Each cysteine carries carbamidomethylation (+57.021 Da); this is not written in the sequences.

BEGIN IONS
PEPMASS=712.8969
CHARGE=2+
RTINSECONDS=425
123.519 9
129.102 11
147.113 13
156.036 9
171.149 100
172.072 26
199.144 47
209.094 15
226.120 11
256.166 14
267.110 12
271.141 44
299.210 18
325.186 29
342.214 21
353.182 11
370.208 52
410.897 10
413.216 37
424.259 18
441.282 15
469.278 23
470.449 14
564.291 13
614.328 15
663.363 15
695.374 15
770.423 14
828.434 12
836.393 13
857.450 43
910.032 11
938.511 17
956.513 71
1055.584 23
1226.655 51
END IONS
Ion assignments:
mz,ion
147.113,y1
413.216,y3
770.423,y6
857.450,y7
956.513,y8
1055.584,y9
1226.655,y11
663.363,y12 2+
199.144,b2
256.166,b3
370.208,b4
469.278,b5
129.102,y1-H2O
938.511,y8-H2O
353.182,b4-NH3
171.149,a2
342.214,a4
441.282,a5
172.072,internal-GN
267.110,internal-HE
271.141,internal-VGN
Shortlist:
  VVGNVVSTQKHEK (99%)
PTMs: none
Theoretical neutral mass: 1423.7783 Da
Mass error: +0.6 ppm
Intensity explained: 76%
Neutral mass: 1423.779 Da
Residues the ladder does not order: T8-K10, H11-E12

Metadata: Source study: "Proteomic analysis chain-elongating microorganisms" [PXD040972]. Conditions of this sample: organism: Clostridium kluyveri-dominated enrichment culture; material: cell pellet; medium: mineral medium. Digest: trypsin. Spectra were acquired by HCD fragmentation; the instrument was Q Exactive.